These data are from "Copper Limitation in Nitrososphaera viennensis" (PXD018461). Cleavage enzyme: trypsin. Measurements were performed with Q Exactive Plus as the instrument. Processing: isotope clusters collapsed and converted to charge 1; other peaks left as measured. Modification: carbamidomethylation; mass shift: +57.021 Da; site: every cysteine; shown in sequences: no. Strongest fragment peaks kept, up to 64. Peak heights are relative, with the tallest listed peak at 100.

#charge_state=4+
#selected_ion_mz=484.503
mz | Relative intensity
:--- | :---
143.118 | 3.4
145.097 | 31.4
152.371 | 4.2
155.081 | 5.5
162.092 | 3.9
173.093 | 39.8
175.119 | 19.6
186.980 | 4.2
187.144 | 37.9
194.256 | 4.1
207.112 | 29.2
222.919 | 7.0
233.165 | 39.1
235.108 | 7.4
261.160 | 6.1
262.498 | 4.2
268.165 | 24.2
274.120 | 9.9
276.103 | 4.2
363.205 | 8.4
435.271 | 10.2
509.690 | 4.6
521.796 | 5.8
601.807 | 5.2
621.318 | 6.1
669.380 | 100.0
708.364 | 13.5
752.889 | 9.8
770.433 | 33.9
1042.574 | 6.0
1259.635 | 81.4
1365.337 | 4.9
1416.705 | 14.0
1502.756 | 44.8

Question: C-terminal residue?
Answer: R = arginine.

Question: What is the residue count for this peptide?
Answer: Number of residues: 18.

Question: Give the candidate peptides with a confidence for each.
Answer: ATIFSGVGCSGKTPHFIR
Conf.: confident
Close rivals: none

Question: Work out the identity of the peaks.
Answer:
669.380,y5
1259.635,y11
1502.756,y14
173.093,b2
233.165,IF-28 internal
770.433,y6
145.097,a2
207.112,FS-28 internal
268.165,b3-18
175.119,y1
708.364,y13^2+
435.271,y3
235.108,FS internal
621.318,y11-18^2+
261.160,IF internal
1042.574,y9
521.796,y9^2+
155.081,b2-18
601.807,y10^2+